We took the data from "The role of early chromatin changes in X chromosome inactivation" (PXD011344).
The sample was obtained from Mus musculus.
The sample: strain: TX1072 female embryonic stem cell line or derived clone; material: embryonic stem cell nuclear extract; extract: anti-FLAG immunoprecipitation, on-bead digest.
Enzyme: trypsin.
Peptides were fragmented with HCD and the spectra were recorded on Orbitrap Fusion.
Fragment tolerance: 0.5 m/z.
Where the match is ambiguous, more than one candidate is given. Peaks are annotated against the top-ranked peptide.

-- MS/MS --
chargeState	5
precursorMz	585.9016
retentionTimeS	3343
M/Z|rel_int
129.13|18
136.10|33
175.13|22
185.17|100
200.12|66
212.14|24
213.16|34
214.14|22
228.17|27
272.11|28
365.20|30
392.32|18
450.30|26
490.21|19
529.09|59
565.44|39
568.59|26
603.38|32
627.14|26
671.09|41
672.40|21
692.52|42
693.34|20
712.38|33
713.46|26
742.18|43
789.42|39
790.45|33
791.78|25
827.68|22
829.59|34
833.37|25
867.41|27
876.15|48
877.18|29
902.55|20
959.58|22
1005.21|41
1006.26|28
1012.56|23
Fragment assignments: [(175.13, "y1"), (450.30, "y3"), (565.44, "y4"), (712.38, "y5"), (392.32, "y6++"), (1012.56, "y8"), (827.68, "y14++"), (876.15, "y15++"), (1005.21, "y18++"), (791.78, "y21+++"), (829.59, "y22+++"), (213.16, "b2"), (185.17, "a2"), (742.18, "b15-H2O++ or y12++"), (136.10, "imm Y")]
Best match: LVNIINHIGNSPNGGHYINDAFDFKR (confidence 99%)
Modified residues: none
From protein: Ubiquitin carboxyl-terminal hydrolase 26 (Usp26, Q99MX1)
Organism: Mus musculus
Measured neutral mass: 2924.472 Da